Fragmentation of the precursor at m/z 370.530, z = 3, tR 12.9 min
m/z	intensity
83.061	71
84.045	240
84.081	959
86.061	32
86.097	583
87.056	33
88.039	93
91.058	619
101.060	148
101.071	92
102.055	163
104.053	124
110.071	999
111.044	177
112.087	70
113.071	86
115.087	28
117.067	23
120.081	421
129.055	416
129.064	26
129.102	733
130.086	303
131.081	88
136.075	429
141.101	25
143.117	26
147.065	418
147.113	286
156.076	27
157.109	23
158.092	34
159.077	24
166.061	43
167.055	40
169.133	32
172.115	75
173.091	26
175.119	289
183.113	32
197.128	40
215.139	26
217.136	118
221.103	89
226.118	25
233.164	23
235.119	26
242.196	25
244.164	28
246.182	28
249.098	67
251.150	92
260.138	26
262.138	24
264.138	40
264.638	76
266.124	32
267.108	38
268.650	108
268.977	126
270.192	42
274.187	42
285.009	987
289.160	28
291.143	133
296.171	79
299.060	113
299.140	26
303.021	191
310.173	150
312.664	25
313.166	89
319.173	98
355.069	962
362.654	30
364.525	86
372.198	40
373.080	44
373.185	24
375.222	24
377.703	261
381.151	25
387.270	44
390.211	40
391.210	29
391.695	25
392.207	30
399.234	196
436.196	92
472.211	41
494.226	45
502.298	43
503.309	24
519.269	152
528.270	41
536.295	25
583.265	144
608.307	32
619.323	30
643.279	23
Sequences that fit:
- RIEHTYYK - 99%
Elemental formula: C51H76N14O14
Monoisotopic mass: 1108.5665 Da
Intensity explained: 41%
Neutral mass: 1108.568 Da
Residues whose order the peaks leave open: R1-I2
Explained peaks: 147.113 = y1, 310.173 = y2, 270.192 = b2, 399.234 = b3, 536.295 = b4, 268.650 = b4^2+, 319.173 = b5^2+, 129.102 = y1-18, 130.086 = y1-17, 519.269 = b4-17, 260.138 = b4-17^2+, 619.323 = b5-18, 391.695 = b6-18^2+, 242.196 = a2, 364.525 = precursor-18^3+, 84.045 = immonium E-18, 84.081 = immonium K-17, 86.097 = immonium L/I, 102.055 = immonium E, 110.071 = immonium H, 112.087 = immonium R-17, 136.075 = immonium Y

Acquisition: Species sampled: Mytilus edulis. Experimental condition: material: digestive gland mitochondria; extract: phosphoprotein enrichment; treatment: hypoxia-reoxygenation (10 min anoxia, 15 min reoxygenation). Digest: trypsin. Note that the instrument was Q Exactive.